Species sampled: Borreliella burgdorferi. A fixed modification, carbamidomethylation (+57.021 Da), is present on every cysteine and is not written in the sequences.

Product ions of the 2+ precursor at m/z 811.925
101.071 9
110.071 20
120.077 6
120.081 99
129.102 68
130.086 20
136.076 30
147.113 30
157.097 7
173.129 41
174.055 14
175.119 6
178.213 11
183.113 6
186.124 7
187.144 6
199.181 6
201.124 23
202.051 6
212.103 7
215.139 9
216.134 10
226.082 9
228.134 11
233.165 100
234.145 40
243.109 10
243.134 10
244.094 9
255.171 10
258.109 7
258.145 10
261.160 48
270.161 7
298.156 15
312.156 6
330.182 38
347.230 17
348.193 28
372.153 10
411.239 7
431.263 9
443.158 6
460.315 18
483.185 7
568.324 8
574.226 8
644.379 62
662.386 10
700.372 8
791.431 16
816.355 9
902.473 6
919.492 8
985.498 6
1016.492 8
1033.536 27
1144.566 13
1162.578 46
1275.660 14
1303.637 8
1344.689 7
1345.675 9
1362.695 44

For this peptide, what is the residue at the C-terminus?
Lysine (K).

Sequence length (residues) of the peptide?
It has 13 residues.

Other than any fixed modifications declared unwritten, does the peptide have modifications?
Yes. Reportable: oxidation on W9.

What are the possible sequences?
FLSIENQEW[+15.9949]LISK, very high

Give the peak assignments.
147.113 = y1; 234.145 = y2; 347.230 = y3; 460.315 = y4; 662.386 = y5; 791.431 = y6; 919.492 = y7; 1033.536 = y8; 1162.578 = y9; 1275.660 = y10; 1362.695 = y11; 261.160 = b2; 348.193 = b3; 129.102 = y1-H2O; 130.086 = y1-NH3; 216.134 = y2-H2O; 644.379 = y5-H2O; 1144.566 = y9-H2O; 1344.689 = y11-H2O; 1345.675 = y11-NH3; 330.182 = b3-H2O; 233.165 = a2; 173.129 = internal-LS-CO; 183.113 = internal-LS-H2O; 201.124 = internal-LS; 215.139 = internal-IE-CO; 226.082 = internal-EN-H2O; 243.109 = internal-NQ; 243.134 = internal-IE; 244.094 = internal-EN; 258.109 = internal-QE; 372.153 = internal-ENQ; 574.226 = internal-NQEW[+15.9949]; 101.071 = immonium Q; 120.081 = immonium F